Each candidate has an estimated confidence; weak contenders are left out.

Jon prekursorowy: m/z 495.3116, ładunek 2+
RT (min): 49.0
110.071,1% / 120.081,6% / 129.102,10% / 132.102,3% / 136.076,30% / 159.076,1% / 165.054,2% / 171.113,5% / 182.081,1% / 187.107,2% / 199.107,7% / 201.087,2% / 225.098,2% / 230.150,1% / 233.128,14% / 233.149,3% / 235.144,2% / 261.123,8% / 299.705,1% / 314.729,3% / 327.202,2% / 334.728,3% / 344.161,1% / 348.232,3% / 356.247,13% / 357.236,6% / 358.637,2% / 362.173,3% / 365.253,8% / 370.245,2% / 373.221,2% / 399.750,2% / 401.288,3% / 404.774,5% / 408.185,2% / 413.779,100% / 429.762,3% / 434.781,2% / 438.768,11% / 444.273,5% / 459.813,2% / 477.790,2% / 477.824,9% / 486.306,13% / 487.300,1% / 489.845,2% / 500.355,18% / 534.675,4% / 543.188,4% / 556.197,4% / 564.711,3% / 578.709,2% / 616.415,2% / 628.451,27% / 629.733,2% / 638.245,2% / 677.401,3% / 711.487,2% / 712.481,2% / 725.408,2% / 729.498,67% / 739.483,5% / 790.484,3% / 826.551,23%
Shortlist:
  YPTKVRLI, 0.99
Formula: C47H80N12O11 | Mass error: +1.7 ppm | Matched intensity: 75% | Cleavages seen: 7 of 7 | From protein: Metastasis-associated protein MTA1 (MTA1, Q13330) | Location: 628-635 | Organism: Homo sapiens | Residues whose order the peaks leave open: none
Fragment annotation: 132.102 = y1+; 136.076 = immonium Y; 171.113 = int PT-CO; 199.107 = int PT; 230.150 = int TK; 233.128 = a2+; 261.123 = b2+; 314.729 = y5++; 327.202 = int PTK; 344.161 = b3-H2O+; 356.247 = y6-H2O++; 362.173 = b3+; 365.253 = y6++; 373.221 = b6++; 401.288 = y3+; 404.774 = y7-H2O++; 413.779 = y7++; 429.762 = b7++; 486.306 = parent-H2O++; 500.355 = y4+; 628.451 = y5+; 711.487 = y6-H2O+; 729.498 = y6+; 826.551 = y7+

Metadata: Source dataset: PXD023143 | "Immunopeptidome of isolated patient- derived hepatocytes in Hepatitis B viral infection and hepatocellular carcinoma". The sample derives from Homo sapiens. Sample conditions: extract: HLA-I bound peptides (immunoprecipitation). Enzyme: none (no digestion step). Fragmentation by HCD; spectra measured on Orbitrap Fusion Lumos.